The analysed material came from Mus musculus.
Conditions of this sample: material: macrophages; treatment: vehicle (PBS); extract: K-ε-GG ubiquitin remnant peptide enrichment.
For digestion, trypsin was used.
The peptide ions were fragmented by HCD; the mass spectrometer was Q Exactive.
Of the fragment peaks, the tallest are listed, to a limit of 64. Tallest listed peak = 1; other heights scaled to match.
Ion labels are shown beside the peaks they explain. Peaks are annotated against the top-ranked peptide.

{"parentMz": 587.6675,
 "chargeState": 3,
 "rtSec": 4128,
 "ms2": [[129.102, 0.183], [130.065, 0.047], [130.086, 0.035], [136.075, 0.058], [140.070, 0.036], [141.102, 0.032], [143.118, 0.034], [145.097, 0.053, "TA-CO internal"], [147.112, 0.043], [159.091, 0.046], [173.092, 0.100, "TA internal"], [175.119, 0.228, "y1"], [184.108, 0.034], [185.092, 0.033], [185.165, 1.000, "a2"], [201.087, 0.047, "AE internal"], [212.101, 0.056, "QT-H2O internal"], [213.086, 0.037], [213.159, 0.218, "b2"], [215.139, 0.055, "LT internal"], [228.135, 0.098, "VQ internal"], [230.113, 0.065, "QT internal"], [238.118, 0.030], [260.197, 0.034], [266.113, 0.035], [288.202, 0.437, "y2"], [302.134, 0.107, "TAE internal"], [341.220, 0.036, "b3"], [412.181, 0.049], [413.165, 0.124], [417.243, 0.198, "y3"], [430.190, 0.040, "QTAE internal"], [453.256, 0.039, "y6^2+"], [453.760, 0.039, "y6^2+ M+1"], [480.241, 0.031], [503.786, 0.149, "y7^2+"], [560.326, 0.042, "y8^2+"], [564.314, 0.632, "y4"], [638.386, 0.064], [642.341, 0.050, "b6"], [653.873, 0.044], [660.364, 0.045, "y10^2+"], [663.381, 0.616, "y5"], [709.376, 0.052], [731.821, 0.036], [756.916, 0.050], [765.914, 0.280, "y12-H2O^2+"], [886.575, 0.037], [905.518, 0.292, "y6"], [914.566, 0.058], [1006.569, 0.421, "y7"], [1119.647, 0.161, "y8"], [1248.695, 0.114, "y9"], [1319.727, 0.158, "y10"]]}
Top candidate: LVQTAELTK[GG]VFEIR
Confidence in the match: confident, 99%
Mods: a diglycine remnant of ubiquitin on K9
Chemical formula: C79H133N21O24
Monoisotopic mass: 1759.9832 Da
Precursor error: -1.5 ppm
Explained intensity: 82%
Bond coverage: 12 of 13
Residues the ladder does not order: L1-V2